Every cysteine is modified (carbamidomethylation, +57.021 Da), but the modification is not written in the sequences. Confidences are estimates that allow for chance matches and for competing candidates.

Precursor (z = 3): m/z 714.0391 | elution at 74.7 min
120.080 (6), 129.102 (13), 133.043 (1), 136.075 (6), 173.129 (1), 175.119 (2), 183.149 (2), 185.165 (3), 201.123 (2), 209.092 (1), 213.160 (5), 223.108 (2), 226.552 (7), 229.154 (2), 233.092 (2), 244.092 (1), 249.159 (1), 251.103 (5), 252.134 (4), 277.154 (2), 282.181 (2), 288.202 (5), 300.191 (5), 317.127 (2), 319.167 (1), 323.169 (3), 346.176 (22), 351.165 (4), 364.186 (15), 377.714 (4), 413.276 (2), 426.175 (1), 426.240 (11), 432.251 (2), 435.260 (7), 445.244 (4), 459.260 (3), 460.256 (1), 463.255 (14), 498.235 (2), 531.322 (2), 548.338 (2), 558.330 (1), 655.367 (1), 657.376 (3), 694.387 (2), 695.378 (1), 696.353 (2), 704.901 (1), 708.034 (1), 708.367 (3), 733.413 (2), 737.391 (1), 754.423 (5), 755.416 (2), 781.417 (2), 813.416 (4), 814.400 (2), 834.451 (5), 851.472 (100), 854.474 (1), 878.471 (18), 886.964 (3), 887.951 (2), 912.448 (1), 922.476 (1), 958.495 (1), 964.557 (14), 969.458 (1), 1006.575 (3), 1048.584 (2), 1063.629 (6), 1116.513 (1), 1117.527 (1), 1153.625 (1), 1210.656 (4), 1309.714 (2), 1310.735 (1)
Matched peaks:
175.119,y1
531.322,y5
694.387,y6
781.417,y7
878.471,y8
1006.575,y9
1153.625,y10
1210.656,y11
1309.714,y12
655.367,y12²⁺
704.901,y13²⁺
733.413,y14²⁺
813.416,y15²⁺
886.964,y16²⁺
922.476,y17²⁺
209.092,b2-NH3
351.165,b4-NH3
498.235,b5-NH3
912.448,b9-H2O
969.458,b10-H2O
1116.513,b11-H2O
1117.527,b11-NH3
708.034,prec-H2O³⁺
708.367,prec-NH3³⁺
120.080,immonium F
133.043,immonium C(cam)
136.075,immonium Y
Possible peptides:
- QPAAFCGVVGFKPSYGLVSR 0.99
Precursor error: +0.9 ppm; Matched intensity: 20%; Backbone bonds with an ion: 14 of 19; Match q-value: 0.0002; Species: Fervidobacterium changbaicum; Precursor neutral mass: 2139.095 Da; Order not shown by the fragments: Q1-A3, G16-S19
Probably co-isolated: YSIVIPPPNITGR, 2+, precursor 713.91. Ions: b2 251.103, b3 364.186, b4 463.255, y7 754.423, y8 851.472, y9 964.557, y10 1063.629

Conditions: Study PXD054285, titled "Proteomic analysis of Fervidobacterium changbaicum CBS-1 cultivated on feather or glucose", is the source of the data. The sample was obtained from Fervidobacterium changbaicum. Recorded for this sample: strain: CBS-1; genome: CP026721. Protease for the digest: trypsin. Which instrument? Orbitrap Exploris 480.